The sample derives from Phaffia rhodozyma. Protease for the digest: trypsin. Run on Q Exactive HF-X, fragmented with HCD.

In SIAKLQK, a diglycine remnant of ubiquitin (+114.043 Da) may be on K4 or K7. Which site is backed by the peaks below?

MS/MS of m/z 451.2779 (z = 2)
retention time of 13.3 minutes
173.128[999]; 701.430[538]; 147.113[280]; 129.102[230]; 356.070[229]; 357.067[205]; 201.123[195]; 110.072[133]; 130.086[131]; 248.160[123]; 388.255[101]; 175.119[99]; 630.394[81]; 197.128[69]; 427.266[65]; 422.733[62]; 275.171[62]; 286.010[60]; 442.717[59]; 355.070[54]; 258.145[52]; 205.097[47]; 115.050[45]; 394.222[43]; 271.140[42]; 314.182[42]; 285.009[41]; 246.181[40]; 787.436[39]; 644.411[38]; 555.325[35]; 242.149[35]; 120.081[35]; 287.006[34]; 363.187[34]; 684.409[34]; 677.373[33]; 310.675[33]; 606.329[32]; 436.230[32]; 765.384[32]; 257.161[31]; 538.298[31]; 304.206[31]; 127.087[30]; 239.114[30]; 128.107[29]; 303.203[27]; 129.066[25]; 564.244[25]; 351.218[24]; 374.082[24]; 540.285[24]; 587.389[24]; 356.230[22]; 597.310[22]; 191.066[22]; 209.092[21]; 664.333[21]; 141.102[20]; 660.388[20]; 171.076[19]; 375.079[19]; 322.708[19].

The modification is on K4: SIAK(gg)LQK. Supporting ion data: y1 at 147.113, y2 at 275.171 and y3 at 388.255. Fit: K4, not K7.

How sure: confident
Marked peaks:
147.113 → y1
275.171 → y2
388.255 → y3
630.394 → y4
701.430 → y5
351.218 → y5 2+
201.123 → b2
129.102 → y1-H2O
130.086 → y1-NH3
257.161 → y2-H2O
258.145 → y2-NH3
684.409 → y5-NH3
173.128 → a2
242.149 → internal-LQ
314.182 → internal-AK(gg)
356.230 → internal-K(gg)L
427.266 → internal-IAK(gg)
555.325 → internal-AK(gg)LQ